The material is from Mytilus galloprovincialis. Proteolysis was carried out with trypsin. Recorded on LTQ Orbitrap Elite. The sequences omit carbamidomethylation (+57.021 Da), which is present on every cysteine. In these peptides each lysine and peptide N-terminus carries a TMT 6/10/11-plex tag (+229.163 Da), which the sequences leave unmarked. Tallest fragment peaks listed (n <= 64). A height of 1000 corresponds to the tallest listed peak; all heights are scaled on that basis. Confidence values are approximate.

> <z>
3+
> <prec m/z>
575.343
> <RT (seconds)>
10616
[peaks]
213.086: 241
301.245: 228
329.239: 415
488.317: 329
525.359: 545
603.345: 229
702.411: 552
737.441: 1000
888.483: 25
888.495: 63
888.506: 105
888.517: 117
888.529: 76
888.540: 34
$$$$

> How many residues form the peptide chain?
Number of residues: 14.

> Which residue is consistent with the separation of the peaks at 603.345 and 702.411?
For a gap of 99.066, the match is valine (V), with residue mass 99.068.

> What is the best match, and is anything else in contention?
VPVPDVSVVDLTVR
Estimated confidence: secure, 99%

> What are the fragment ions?
213.086 is PD internal; 301.245 is a1; 329.239 is b1; 488.317 is y4; 525.359 is b3; 603.345 is y5; 702.411 is y6; 737.441 is b5; 888.517 is y8